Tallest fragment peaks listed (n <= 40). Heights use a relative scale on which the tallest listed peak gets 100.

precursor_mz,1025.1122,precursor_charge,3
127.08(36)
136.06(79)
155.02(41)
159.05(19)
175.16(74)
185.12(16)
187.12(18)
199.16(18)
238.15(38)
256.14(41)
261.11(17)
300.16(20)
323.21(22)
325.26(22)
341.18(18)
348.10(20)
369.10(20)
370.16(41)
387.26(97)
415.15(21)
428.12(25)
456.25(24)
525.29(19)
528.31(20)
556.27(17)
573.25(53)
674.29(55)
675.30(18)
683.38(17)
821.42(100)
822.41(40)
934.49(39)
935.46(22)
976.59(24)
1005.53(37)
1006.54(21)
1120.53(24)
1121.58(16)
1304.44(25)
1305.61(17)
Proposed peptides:
- GPTLSSSLMHS[+79.9663]ESELDSDDAIFTWPDR | 20%
- GPTLSSS[+79.9663]LMHSESELDSDDAIFTWPDR | 20%
- GPTLSSSLMHSES[+79.9663]ELDSDDAIFTWPDR | 15%
- GPTLSSSLMHSESELDS[+79.9663]DDAIFTWPDR | 15%
Labelled peaks for the first candidate:
mz,ion
127.08,a2
155.02,b2
159.05,imm. W
175.16,y1
185.12,b4++ or y3-H2O++
238.15,b3-H2O
256.14,b3
341.18,a4
369.10,b4 or y3-H2O
370.16,y3-NH3
387.26,y3
456.25,b5
525.29,b6-H2O
556.27,y4-NH3
573.25,y4
674.29,y5
675.30,y5 13C
821.42,y6
822.41,y6 13C
934.49,y7
935.46,y7 13C
1005.53,y8
1006.54,y8 13C
1120.53,y9
1121.58,y9 13C

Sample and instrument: The origin of the sample is Mus musculus. Instrument | Orbitrap Fusion Lumos. Expect fragment mass errors of up to 0.5 m/z.